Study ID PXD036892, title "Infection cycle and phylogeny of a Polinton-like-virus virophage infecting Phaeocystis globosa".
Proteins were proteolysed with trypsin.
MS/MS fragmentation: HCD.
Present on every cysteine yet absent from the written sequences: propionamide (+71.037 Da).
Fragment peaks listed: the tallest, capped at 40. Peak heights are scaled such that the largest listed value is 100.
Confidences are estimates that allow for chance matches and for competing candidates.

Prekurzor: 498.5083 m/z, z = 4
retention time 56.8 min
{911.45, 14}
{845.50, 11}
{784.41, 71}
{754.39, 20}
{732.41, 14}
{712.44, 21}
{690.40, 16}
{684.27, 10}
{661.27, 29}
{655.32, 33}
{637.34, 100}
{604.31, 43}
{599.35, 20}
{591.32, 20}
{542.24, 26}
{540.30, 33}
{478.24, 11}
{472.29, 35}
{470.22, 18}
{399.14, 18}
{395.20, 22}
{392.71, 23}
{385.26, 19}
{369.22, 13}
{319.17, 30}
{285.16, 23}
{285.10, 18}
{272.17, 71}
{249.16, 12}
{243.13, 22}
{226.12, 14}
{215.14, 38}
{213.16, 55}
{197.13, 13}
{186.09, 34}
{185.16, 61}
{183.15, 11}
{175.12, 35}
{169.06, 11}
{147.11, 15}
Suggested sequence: M[Oxidation]HNVYLEGSVLKPNM[Oxidation]VK
How sure: 90%
Formula: C87H143N23O26S2 | Theoretical neutral mass: 1990.0016 Da | Precursor mass error: +1.2 ppm | Explained intensity: 12% | Bonds covered: 6 of 16 | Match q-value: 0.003 | Neutral mass: 1990.004 Da | Residues the ladder does not order: M1-H2, V4-Y5, L6-L11, P13-V16
What each peak is:
y5+	604.31
b5+	661.27
b3+	399.14
b2+	285.10
y1+	147.11
y6+	732.41